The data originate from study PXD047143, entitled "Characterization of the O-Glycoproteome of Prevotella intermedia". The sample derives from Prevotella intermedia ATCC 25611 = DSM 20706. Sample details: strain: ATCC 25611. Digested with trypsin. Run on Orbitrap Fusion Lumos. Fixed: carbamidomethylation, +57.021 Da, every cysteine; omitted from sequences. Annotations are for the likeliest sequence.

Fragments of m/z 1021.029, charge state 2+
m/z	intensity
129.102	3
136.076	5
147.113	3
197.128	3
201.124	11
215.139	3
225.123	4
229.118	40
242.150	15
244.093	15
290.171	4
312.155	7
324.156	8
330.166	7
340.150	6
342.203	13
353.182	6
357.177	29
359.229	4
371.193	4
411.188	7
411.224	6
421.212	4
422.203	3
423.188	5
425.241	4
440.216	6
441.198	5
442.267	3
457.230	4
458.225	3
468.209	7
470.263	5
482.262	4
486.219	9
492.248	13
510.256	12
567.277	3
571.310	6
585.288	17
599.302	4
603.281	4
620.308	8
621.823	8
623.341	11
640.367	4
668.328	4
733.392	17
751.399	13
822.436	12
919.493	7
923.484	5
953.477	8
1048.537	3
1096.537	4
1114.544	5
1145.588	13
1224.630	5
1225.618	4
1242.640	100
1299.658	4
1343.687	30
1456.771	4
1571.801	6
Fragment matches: 147.113 = y1 +K; 290.171 = y2 +E[Methyl]; 421.212 = y3 +M; 492.248 = y4 +A; 620.308 = y5 +Q; 733.392 = y6 +L; 919.493 = y8 +SV; 1048.537 = y9 +E; 1145.588 = y10 +P; 1242.640 = y11 +P; 621.823 = y11(2+); 1343.687 = y12 +T; 1456.771 = y13 +I; 1571.801 = y14 +D; 229.118 = b2 +VE; 342.203 = b3 +L; 470.263 = b4 +Q; 585.288 = b5 +D; 129.102 = y1-18; 603.281 = y5-17; 1224.630 = y11-18; 1225.618 = y11-17; 567.277 = b5-18; 201.124 = a2; 442.267 = a4; 197.128 = internal IT-18; 215.139 = internal IT; 242.150 = internal LQ; 244.093 = internal QD; 312.155 = internal DIT-18; 324.156 = internal PPE; 330.166 = internal DIT; 353.182 = internal ELQ-18; 357.177 = internal LQD; 371.193 = internal ELQ; 411.188 = internal PPES; 458.225 = internal QDIT; 486.219 = internal ELQD; 510.256 = internal PPESV; 623.341 = internal PPESVL
Assignment: VELQDITPPESVLQAME[Methyl]K
How sure: fairly confident, 90%
PTMs: methylation on E17
Elemental formula: C89H149N21O31S
Monoisotopic mass: 2040.0449 Da
Backbone bonds with an ion: 15 of 17
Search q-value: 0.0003